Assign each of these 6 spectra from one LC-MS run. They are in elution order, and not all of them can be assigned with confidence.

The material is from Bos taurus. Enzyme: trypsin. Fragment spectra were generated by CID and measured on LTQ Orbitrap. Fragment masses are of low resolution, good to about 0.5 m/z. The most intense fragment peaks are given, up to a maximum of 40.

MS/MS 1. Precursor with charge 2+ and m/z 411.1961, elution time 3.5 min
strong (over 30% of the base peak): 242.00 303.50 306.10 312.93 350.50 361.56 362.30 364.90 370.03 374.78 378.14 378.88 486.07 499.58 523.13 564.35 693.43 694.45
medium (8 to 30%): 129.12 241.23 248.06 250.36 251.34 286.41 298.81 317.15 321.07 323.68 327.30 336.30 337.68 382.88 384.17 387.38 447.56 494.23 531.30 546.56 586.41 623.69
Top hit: QLGC(+57.02)TDK
Probability: 70%
Ion assignments: 523.13 = y4, 693.43 = y6, 242.00 = b2, 694.45 = y6 iso1, 129.12 = y1-H2O

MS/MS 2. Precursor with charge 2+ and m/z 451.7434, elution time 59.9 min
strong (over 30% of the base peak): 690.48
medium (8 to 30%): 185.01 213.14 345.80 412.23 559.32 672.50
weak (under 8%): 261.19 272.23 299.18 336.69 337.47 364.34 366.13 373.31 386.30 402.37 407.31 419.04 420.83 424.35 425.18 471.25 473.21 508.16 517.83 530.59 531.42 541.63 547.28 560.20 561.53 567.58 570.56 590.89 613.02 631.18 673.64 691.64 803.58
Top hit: VLMEGTPR
Probability: 99%
Ion assignments: 690.48 = y6, 559.32 = y5, 345.80 = y6++, 213.14 = b2, 412.23 = y4-H2O, 185.01 = a2, 672.50 = y6-H2O, 473.21 = b4, 373.31 = y3, 560.20 = y5 iso1, 272.23 = y2, 803.58 = y7, 673.64 = y6-H2O iso1, 402.37 = y7++, 691.64 = y6 iso1

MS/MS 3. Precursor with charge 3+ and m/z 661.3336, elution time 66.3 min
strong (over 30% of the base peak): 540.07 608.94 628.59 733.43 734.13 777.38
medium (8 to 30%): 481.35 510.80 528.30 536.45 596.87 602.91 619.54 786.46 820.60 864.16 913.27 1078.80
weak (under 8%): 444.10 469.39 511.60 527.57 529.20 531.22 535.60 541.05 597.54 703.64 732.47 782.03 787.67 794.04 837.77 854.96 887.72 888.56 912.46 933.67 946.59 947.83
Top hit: TGPSSSPIPSPSPSPTDSKR
Probability: 90%
Ion assignments: 608.94 = y18+++, 628.59 = y12++, 733.43 = y14++, 777.38 = y15++, 820.60 = y16++, 619.54 = y12-H2O++, 536.45 = y10++, 596.87 = b13++, 864.16 = y17++, 912.46 = y18++

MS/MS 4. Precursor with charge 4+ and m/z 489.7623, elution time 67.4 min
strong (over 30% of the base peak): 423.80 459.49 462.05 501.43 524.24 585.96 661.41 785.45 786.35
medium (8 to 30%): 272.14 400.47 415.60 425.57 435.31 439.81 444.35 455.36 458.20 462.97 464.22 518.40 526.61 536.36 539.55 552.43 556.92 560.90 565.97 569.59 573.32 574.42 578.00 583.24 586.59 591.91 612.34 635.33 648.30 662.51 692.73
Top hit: SNGKWDRPQIIC(+57.02)TKPR
Probability: 99%
Ion assignments: 524.24 = y12+++, 462.05 = y11+++, 661.41 = y5, 585.96 = y14+++, 423.80 = y10+++, 785.45 = y12++, 501.43 = y4, 591.91 = b10++, 556.92 = y9++, 272.14 = y2, 692.73 = y11++, 662.51 = y5 iso1, 648.30 = b11++, 444.35 = y7++, 573.32 = b5, 400.47 = y3

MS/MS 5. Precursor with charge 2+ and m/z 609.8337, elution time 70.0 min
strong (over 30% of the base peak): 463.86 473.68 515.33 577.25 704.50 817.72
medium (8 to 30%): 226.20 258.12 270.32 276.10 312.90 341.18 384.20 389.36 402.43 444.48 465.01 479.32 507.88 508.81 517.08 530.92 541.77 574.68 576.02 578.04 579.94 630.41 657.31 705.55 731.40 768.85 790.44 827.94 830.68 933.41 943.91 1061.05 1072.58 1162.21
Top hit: ASDKLDTVLEK
Probability: 99%
Ion assignments: 817.72 = y7, 704.50 = y6, 473.68 = y8++, 515.33 = b5, 389.36 = y3, 276.10 = y2, 1072.58 = b10, 530.92 = y9++, 731.40 = b7, 630.41 = b6, 705.55 = y6 iso1, 574.68 = y10++, 402.43 = b4, 384.20 = b4-H2O

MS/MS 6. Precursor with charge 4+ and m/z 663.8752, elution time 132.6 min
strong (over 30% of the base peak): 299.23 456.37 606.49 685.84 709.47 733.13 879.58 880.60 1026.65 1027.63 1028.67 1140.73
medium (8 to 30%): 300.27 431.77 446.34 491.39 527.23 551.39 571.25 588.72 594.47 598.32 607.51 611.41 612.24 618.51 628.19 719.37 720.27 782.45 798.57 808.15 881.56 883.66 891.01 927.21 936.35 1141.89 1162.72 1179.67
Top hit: RGDHPWIPKPVQIATSSLAAAPALR
Probability: 90%
Ion assignments: 733.13 = b21+++, 709.47 = b20+++, 456.37 = y4, 685.84 = y14++ or b19+++, 598.32 = y6, 527.23 = y5, 927.21 = b17-H2O++, 431.77 = b7++, 1162.72 = y22++, 798.57 = b14++, 782.45 = y8, 883.66 = b16-H2O++, 936.35 = b17++